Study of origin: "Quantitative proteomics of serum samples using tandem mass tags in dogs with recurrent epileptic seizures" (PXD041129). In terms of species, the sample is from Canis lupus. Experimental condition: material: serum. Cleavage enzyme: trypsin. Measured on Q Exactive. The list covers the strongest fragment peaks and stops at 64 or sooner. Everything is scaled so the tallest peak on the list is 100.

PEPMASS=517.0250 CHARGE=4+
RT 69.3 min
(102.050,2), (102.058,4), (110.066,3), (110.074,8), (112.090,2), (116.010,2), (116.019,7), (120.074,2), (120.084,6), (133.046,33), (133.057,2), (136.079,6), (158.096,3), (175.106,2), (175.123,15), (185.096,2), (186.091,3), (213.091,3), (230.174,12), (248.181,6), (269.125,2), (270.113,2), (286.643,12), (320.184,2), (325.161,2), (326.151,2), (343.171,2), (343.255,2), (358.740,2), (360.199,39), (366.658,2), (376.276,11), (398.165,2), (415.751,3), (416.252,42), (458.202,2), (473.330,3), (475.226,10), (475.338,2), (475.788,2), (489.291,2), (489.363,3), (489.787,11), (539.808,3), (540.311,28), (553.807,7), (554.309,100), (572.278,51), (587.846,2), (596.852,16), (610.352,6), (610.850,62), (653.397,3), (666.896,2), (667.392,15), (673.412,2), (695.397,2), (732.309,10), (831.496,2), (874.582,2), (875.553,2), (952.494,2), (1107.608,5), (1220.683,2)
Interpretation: (tmt)-K(tmt)EDFELLC(cam)PDGQR, probability 99%
Precursor mass error: -0.3 ppm
Matched intensity: 61%
Bonds covered: 9 of 12
Protein: Serotransferrin (INHCA, A0A8C0TKF4)
Protein positions: 633-645
Taxon: Canis lupus
Labelled peaks: 286.643: y5++ | 343.171: y3-NH3 | 358.740: b2++ | 360.199: y3 | 366.658: y6++ | 398.165: internal-PDGQ | 416.252: b3++ | 458.202: y4-NH3 | 475.226: y4 | 489.787: b4++ | 554.309: b5++ | 572.278: y5 | 610.850: b6++ | 667.392: b7++ | 732.309: y6 | 831.496: b3 | 1107.608: b5 | 1220.683: b6